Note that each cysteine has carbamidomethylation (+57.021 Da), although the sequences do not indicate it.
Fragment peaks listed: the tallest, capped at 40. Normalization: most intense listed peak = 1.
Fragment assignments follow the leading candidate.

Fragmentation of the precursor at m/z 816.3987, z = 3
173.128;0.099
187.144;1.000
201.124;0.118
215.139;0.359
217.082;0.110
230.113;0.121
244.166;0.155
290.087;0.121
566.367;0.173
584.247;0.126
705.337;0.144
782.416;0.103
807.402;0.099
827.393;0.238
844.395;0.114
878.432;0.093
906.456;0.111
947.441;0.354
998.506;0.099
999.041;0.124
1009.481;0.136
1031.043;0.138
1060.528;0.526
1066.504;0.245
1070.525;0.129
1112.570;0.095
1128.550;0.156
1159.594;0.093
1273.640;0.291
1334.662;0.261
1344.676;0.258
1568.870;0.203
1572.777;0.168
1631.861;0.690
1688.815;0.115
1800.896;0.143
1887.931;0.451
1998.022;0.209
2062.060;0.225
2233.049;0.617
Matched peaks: {"705.337": "y6", "947.441": "y8", "1060.528": "y9", "1159.594": "y10", "1273.640": "y11", "1344.676": "y12", "1572.777": "y14", "1800.896": "y16", "1887.931": "y17", "1066.504": "y19++", "2233.049": "y20", "215.139": "b2", "201.124": "y2-NH3", "187.144": "a2", "217.082": "int TD"}
Putative IDs:
1) TLTDESIDDLANVLNQDEDKAK (99%)
Modifications: none; Molecular formula: C101H167N27O43; Theoretical neutral mass: 2446.1711 Da; Bonds covered: 11 of 21; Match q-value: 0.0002; Taxon: Sordaria macrospora; Measured neutral mass: 2446.174 Da

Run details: organism=Sordaria macrospora. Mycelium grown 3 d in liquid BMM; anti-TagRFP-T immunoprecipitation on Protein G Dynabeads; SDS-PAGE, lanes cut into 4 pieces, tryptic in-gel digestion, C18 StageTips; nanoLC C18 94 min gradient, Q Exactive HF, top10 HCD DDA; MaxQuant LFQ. Peptides were produced with trypsin as the protease. The instrument used was Q Exactive HF. Fragment peaks have been charge-reduced to 1+ wherever their charge could be determined.